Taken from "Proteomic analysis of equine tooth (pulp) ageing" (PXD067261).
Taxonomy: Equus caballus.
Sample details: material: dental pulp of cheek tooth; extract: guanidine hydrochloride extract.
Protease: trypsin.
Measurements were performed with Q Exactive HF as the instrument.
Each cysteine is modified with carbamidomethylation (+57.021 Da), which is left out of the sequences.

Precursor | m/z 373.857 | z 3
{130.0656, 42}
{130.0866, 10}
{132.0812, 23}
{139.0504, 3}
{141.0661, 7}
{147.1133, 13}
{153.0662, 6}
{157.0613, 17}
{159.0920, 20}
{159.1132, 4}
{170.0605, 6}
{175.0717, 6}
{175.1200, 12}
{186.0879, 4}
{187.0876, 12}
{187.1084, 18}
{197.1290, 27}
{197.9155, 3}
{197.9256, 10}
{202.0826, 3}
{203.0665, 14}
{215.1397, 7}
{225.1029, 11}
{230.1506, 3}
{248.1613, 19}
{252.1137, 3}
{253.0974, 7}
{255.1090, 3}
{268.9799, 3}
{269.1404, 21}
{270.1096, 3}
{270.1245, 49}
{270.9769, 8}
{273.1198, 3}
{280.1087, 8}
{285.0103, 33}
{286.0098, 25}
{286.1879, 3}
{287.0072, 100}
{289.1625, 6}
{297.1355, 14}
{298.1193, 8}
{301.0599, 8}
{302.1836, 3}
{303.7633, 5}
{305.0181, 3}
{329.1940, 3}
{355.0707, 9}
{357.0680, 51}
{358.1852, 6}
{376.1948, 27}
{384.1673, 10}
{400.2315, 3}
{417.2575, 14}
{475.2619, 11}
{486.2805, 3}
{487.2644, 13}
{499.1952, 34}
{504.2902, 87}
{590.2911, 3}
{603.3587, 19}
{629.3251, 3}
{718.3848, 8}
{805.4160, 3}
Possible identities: {"QWSDVSNRK": "99%"}
Explained intensity: 29%; Order not shown by the fragments: Q1-W2, N7-R8
Marked peaks:
  130.0866 y(1)-NH3
  147.1133 y(1)
  159.0920 immonium W
  286.1879 y(2)-NH3
  297.1355 b(2)-H2O
  298.1193 b(2)-NH3
  302.1836 y(5)++
  358.1852 internal SNR
  384.1673 b(3)-H2O
  400.2315 y(3)-NH3
  417.2575 y(3)
  486.2805 y(4)-H2O
  487.2644 y(4)-NH3
  499.1952 b(4)-H2O
  504.2902 y(4)
  603.3587 y(5)
  718.3848 y(6)
  805.4160 y(7)